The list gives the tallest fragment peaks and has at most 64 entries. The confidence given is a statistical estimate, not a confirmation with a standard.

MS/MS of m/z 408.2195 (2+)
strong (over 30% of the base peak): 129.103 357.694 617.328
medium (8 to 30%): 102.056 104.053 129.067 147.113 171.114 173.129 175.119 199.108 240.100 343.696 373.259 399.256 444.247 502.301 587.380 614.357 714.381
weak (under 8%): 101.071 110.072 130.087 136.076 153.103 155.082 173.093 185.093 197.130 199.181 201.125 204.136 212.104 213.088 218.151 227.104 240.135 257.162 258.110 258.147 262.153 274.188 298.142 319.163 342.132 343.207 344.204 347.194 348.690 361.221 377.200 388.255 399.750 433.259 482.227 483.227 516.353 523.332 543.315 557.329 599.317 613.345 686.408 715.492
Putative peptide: TPDEVVR 0.99
Molecular formula: C34H58N10O13
Calculated monoisotopic mass: 814.4185 Da
Precursor mass error: +7.3 ppm
Intensity explained: 49%
Bond coverage: 6 of 6
Protein match: 2-isopropylmalate synthase (leuA, Q726X5)
Species: Nitratidesulfovibrio vulgaris
Precursor neutral mass: 814.424 Da
Order not shown by the fragments: none
Peaks accounted for:
175.119  y1
274.188  y2
373.259  y3
502.301  y4
617.328  y5
714.381  y6
357.694  y6^2
199.108  b2
257.162  y2-NH3
599.317  y5-H2O
348.690  y6-H2O^2
171.114  a2
185.093  int PD-CO
213.088  int PD
342.132  int PDE
102.056  imm(E)

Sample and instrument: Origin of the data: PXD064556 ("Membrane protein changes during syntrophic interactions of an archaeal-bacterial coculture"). Organisms in this study: Nitratidesulfovibrio vulgaris str. Hildenborough and Methanococcus maripaludis S2. The sample: material: whole cells; medium: CCMA medium, anaerobic, 37 °C; time: stationary phase. Proteolysis was carried out with trypsin. Spectra were recorded on Orbitrap Exploris 480 using HCD fragmentation.